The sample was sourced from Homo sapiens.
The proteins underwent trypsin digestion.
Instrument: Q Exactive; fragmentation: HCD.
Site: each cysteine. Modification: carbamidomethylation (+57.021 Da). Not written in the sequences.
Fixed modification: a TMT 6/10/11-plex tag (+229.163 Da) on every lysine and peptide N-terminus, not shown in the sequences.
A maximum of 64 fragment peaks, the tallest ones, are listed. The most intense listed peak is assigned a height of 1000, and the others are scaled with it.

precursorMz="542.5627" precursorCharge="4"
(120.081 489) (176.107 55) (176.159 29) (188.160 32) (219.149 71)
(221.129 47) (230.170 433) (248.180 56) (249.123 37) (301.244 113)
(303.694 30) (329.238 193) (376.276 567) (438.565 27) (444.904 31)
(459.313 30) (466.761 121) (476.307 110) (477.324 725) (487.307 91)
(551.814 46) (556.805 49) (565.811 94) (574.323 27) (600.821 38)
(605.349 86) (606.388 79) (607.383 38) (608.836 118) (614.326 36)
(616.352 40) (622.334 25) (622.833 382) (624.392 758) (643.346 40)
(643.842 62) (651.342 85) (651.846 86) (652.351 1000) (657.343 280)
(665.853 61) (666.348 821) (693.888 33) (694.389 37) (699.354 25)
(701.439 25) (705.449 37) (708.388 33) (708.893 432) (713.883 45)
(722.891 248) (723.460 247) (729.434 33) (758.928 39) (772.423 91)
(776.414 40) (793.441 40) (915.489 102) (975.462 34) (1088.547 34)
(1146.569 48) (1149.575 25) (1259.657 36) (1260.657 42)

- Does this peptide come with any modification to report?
  No reportable modification.

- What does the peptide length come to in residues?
  Residues: 15.

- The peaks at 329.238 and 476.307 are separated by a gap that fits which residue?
  Measured gap 147.069 versus residue mass 147.068: a match to phenylalanine (F).

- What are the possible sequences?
  VFEGNRPTNSIVFTK, near certain, 99%

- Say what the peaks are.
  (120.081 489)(Imm-F) (176.107 55)(unassigned) (176.159 29)(unassigned) (188.160 32)(unassigned) (219.149 71)(unassigned)
(221.129 47)(FT-28 internal) (230.170 433)(tag ion) (248.180 56)(unassigned) (249.123 37)(FT internal) (301.244 113)(a1)
(303.694 30)(y3-18^2) (329.238 193)(b1) (376.276 567)(y1) (438.565 27)(unassigned) (444.904 31)(unassigned)
(459.313 30)(y2-18) (466.761 121)(b6^2) (476.307 110)(b2) (477.324 725)(y2) (487.307 91)(unassigned)
(551.814 46)(unassigned) (556.805 49)(b8-18^2) (565.811 94)(b8^2) (574.323 27)(unassigned) (600.821 38)(unassigned)
(605.349 86)(b3) (606.388 79)(unassigned) (607.383 38)(unassigned) (608.836 118)(unassigned) (614.326 36)(b9-17^2)
(616.352 40)(unassigned) (622.334 25)(unassigned) (622.833 382)(b9^2) (624.392 758)(y3) (643.346 40)(unassigned)
(643.842 62)(unassigned) (651.342 85)(unassigned) (651.846 86)(unassigned) (652.351 1000)(unassigned) (657.343 280)(b10-18^2)
(665.853 61)(unassigned) (666.348 821)(b10^2) (693.888 33)(unassigned) (694.389 37)(unassigned) (699.354 25)(unassigned)
(701.439 25)(unassigned) (705.449 37)(y4-18) (708.388 33)(unassigned) (708.893 432)(unassigned) (713.883 45)(b11-18^2)
(722.891 248)(b11^2) (723.460 247)(y4) (729.434 33)(unassigned) (758.928 39)(unassigned) (772.423 91)(b12^2)
(776.414 40)(b5) (793.441 40)(unassigned) (915.489 102)(b6-17) (975.462 34)(unassigned) (1088.547 34)(unassigned)
(1146.569 48)(unassigned) (1149.575 25)(unassigned) (1259.657 36)(unassigned) (1260.657 42)(unassigned)

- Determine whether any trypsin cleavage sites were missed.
  Count: 0.

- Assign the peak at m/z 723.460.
  The peak at m/z 723.460 is y4: the last 4 residues (VFTK), charge 1+.

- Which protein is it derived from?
  Glucose-6-phosphate isomerase (GPI, P06744), residues 467 to 481.

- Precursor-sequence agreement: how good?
  A theoretical m/z of 542.5623 puts the error at +0.7 ppm.